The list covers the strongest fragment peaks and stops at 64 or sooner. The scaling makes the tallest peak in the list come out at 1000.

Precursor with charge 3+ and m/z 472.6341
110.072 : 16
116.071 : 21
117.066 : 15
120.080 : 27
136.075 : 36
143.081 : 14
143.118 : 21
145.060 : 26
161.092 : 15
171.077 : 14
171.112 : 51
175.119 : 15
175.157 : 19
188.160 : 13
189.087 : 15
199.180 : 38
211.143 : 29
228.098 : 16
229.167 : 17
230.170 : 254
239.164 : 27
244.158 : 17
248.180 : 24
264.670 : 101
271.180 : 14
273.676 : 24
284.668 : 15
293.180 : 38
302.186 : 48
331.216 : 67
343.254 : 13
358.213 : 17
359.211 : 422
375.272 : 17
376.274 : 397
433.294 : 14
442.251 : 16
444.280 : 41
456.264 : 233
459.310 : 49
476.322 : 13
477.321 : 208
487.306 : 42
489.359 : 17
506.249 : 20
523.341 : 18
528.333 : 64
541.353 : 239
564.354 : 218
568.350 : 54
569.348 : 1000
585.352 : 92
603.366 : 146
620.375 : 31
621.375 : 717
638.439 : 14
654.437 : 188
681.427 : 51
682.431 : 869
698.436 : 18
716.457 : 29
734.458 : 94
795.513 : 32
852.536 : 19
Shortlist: {"(tmt)-EPLLIGSTK(tmt)": "99%"}
Theoretical neutral mass: 1414.8801 Da
Mass error: +0.3 ppm
Matched intensity: 84%
Bonds covered: 8 of 8
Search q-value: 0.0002
Protein: Fatty acid synthase (FASN, P12276)
Residues: 318-326
Measured neutral mass: 1414.880 Da
Residues whose order the peaks leave open: none
Labelled peaks:
110.072 : 16 ?
116.071 : 21 ?
117.066 : 15 int(GS-CO)
120.080 : 27 ?
136.075 : 36 ?
143.081 : 14 ?
143.118 : 21 int(IG-CO)
145.060 : 26 int(GS)
161.092 : 15 int(ST-CO)
171.077 : 14 int(ST-H2O)
171.112 : 51 int(IG)
175.119 : 15 ?
175.157 : 19 ?
188.160 : 13 ?
189.087 : 15 int(ST)
199.180 : 38 ?
211.143 : 29 int(PL)
228.098 : 16 ?
229.167 : 17 ?
230.170 : 254 intact tag
239.164 : 27 y2++
244.158 : 17 ?
248.180 : 24 ?
264.670 : 101 ?
271.180 : 14 ?
273.676 : 24 y3-H2O++
284.668 : 15 ?
293.180 : 38 ?
302.186 : 48 y4-H2O++
331.216 : 67 a1+
343.254 : 13 ?
358.213 : 17 ?
359.211 : 422 b1+
375.272 : 17 ?
376.274 : 397 y1+
433.294 : 14 ?
442.251 : 16 ?
444.280 : 41 ?
456.264 : 233 b2+
459.310 : 49 y2-H2O+
476.322 : 13 ?
477.321 : 208 y2+
487.306 : 42 ?
489.359 : 17 ?
506.249 : 20 ?
523.341 : 18 ?
528.333 : 64 ?
541.353 : 239 a3+
564.354 : 218 y3+
568.350 : 54 ?
569.348 : 1000 b3+
585.352 : 92 ?
603.366 : 146 y4-H2O+
620.375 : 31 ?
621.375 : 717 y4+
638.439 : 14 ?
654.437 : 188 a4+
681.427 : 51 ?
682.431 : 869 b4+
698.436 : 18 ?
716.457 : 29 ?
734.458 : 94 y5+
795.513 : 32 b5+
852.536 : 19 b6+

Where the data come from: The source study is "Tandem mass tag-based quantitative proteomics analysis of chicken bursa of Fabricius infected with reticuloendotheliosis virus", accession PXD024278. The biological source of the sample is Gallus gallus. Experimental condition: strain: specific-pathogen-free chicken; material: bursa of Fabricius; fraction: 5. Digest: trypsin. These are HCD spectra acquired on Q Exactive Plus.